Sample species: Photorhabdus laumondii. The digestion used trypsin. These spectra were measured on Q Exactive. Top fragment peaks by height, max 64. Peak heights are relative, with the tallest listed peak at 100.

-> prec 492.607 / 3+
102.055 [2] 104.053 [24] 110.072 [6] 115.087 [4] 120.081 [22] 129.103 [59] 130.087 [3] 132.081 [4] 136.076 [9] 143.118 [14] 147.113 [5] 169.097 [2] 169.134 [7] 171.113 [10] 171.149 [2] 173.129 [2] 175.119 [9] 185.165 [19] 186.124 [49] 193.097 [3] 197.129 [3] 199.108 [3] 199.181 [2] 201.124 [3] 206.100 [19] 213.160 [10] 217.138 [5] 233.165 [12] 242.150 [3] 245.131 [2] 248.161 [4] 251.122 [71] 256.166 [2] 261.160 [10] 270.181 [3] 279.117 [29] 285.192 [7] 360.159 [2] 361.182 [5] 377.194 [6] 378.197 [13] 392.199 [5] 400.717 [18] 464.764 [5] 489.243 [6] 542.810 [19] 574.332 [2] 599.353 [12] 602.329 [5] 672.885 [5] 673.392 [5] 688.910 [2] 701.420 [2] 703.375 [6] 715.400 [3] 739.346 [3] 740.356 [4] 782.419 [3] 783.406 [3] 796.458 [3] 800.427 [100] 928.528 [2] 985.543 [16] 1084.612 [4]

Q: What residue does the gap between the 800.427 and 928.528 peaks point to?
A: gap=128.101; residue=lysine (K); residue mass=128.095

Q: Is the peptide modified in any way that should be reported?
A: None to report.

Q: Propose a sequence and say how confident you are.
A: {"MFIVGKPTIQGER": "confident"}

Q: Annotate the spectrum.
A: {"800.427": "y7+", "251.122": "a2+", "186.124": "internal-GK", "279.117": "b2+", "104.053": "imm. M", "120.081": "imm. F", "542.810": "y10++", "185.165": "internal-IV-CO", "400.717": "y7++", "985.543": "y9+", "233.165": "internal-FI-CO", "599.353": "y11++", "171.113": "internal-PT-CO", "213.160": "internal-IV", "261.160": "internal-FI", "175.119": "y1+", "285.192": "internal-VGK", "703.375": "y6+", "489.243": "y4+", "464.764": "y8++", "361.182": "y3+", "392.199": "b3+", "673.392": "y12++ isotope", "602.329": "y5+", "672.885": "y12++", "1084.612": "y10+", "270.181": "internal-IVG", "199.108": "internal-PT", "783.406": "y7-NH3+", "782.419": "y7-H2O+", "242.150": "internal-IQ", "102.055": "imm. E", "928.528": "y8+"}

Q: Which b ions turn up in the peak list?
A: b2 and b3.

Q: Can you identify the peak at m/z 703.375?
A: The signal at m/z 703.375 is annotated y6+: the last 6 residues (TIQGER), charge 1+.